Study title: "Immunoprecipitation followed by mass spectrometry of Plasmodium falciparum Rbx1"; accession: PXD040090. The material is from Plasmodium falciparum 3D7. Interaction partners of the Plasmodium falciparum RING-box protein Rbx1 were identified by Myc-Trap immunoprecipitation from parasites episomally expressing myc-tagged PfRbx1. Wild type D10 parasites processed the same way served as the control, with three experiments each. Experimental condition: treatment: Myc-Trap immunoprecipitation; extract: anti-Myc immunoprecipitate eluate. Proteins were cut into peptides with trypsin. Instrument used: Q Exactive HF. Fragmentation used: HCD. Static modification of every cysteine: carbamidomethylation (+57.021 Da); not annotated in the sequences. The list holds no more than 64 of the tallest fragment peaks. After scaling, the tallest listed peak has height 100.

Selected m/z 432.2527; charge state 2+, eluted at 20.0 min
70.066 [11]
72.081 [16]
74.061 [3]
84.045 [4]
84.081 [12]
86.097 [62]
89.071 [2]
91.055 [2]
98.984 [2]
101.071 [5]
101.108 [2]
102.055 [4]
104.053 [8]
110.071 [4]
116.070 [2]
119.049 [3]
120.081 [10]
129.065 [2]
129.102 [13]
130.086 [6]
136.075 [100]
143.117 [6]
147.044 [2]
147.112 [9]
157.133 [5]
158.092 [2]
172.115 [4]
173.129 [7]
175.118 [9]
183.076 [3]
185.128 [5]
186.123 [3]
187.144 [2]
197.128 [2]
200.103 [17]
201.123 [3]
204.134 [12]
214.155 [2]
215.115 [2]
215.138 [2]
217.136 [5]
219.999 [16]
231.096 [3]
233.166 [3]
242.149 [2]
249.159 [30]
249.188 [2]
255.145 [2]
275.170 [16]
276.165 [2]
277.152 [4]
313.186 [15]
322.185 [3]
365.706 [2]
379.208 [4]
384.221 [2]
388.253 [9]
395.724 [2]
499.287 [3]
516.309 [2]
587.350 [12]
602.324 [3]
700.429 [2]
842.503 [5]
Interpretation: YLAQLAGK (secure)
Modifications: none
Cleavages seen: 7 of 7
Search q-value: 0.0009
Protein match: Enolase (ENO, Q8IJN7)
Annotated peaks: [(84.045, "immonium Q-NH3"), (84.081, "immonium K-NH3"), (86.097, "immonium L/I"), (101.071, "immonium Q"), (101.108, "immonium K"), (129.065, "internal AG"), (129.102, "y1-H2O+"), (130.086, "y1-NH3+"), (136.075, "immonium Y"), (147.112, "y1+"), (157.133, "internal LA-CO"), (185.128, "internal LA"), (186.123, "y2-H2O+"), (200.103, "internal AQ"), (204.134, "y2+"), (214.155, "internal QL-CO"), (242.149, "internal QL"), (249.159, "a2+"), (275.170, "y3+"), (277.152, "b2+"), (313.186, "internal LAQ"), (384.221, "internal AQLA"), (388.253, "y4+"), (499.287, "y5-NH3+"), (516.309, "y5+"), (587.350, "y6+"), (700.429, "y7+")]